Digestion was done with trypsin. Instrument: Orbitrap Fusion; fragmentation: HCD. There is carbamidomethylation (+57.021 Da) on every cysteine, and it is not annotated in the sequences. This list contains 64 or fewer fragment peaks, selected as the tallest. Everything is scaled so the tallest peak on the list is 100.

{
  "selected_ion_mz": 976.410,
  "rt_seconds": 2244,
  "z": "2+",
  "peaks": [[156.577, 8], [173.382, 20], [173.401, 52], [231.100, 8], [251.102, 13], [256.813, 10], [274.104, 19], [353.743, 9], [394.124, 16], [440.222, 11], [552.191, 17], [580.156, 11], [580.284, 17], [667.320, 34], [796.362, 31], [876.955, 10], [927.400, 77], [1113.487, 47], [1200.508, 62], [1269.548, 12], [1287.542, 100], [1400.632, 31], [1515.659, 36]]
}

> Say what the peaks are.
580.284,y5
667.320,y6
796.362,y7
927.400,y8
1113.487,y9
1200.508,y10
1287.542,y11
1400.632,y12
1515.659,y13
274.104,b3
552.191,b5
1269.548,y11-H2O
394.124,int. DYD

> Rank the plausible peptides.
  SADYDLSSWMESGGYQR (99%)

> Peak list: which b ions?
b3 and b5.

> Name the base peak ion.
The ion at m/z 1287.542 is y11, corresponding to the last 11 residues (SSWMESGGYQR), charge 1+.

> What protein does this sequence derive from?
Uncharacterized protein (FEAC_07740, A0A0D8FVP2), residues 75 to 91.

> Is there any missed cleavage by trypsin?
Count: 0.